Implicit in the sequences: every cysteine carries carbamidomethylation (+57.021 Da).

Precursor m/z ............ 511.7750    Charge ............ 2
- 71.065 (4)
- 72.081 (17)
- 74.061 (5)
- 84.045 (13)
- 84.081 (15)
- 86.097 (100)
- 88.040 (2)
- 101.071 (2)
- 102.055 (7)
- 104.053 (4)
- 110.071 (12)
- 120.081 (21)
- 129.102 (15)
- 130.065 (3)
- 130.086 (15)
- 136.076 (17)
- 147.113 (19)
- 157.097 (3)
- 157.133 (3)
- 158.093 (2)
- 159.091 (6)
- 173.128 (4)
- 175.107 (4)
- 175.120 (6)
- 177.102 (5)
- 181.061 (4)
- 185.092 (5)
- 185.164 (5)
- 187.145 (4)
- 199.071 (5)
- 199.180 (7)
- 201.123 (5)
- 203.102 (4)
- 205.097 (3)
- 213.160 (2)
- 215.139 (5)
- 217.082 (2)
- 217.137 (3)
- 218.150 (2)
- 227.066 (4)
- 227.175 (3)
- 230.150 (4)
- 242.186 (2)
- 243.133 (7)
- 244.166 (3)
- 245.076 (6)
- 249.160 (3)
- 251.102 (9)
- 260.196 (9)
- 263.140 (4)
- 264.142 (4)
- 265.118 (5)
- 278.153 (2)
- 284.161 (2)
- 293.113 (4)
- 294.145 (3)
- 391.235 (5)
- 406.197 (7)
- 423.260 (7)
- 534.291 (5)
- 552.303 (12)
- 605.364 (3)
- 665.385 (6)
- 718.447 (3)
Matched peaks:
147.113 y1 +K
260.196 y2 +L
423.260 y3 +Y
552.303 y4 +E
665.385 y5 +I
245.076 b2 +ED
129.102 y1-H2O
130.086 y1-NH3
242.186 y2-H2O
534.291 y4-H2O
227.066 b2-H2O
102.055 a1
217.082 a2
199.180 internal LI-CO
215.139 internal IE-CO
227.175 internal LI
243.133 internal IE
265.118 internal EY-CO
293.113 internal EY
406.197 internal IEY
84.045 immonium E-H2O
84.081 immonium K-NH3
86.097 immonium L/I
88.040 immonium D
136.076 immonium Y
Peptide call: EDLIEYLK [very high, 99%]
Modifications: none
Formula: C47H75N9O16
Calculated mass: 1021.5332 Da
Mass error: +2.2 ppm
Intensity explained: 61%
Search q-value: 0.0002
Species: Ovis aries
Residues whose order the peaks leave open: E1-D2

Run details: Sample origin: Ovis aries. Conditions of this sample: strain: hair sheep. Digest: trypsin. The mass spectrometer used for acquisition was Q Exactive Plus.